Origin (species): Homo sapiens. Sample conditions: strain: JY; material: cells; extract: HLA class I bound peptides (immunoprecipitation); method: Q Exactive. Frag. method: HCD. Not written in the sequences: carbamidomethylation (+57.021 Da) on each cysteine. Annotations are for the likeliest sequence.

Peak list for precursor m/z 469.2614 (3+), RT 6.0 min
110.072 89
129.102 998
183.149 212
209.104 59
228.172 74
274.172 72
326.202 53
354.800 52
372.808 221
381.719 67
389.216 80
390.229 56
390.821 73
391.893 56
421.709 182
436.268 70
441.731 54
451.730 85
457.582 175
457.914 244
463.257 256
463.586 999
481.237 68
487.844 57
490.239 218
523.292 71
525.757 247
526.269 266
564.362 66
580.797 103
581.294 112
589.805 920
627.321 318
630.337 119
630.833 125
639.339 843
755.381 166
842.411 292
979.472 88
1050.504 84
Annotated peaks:
immonium H 110.072
AH internal 209.104
b2 228.172
b5-NH3++ 274.172
b6++ 326.202
b7-NH3++ 381.719
y3 389.216
b7++ 390.229
y7++ 421.709
VKAH internal 436.268
prec-H2O+++ 463.257
prec-NH3+++ 463.586
y8-H2O++ 481.237
y8++ 490.239
y9++ 525.757
y4 526.269
b5 564.362
y10-H2O++ 580.797
y10-NH3++ 581.294
y10++ 589.805
y5 627.321
y11-H2O++ 630.337
y11-H2O++ M+1 630.833
y11++ 639.339
y6 755.381
y7 842.411
y8 979.472
y9 1050.504
Suggested sequence: KVKAHSQTHRVD 99%
Modified residues: none | Molecular formula: C59H100N22O18 | Theoretical neutral mass: 1404.7586 Da | Intensity explained: 73% | Backbone bonds with an ion: 9 of 11 | Measured neutral mass: 1404.762 Da | Order taken from the database: R10-D12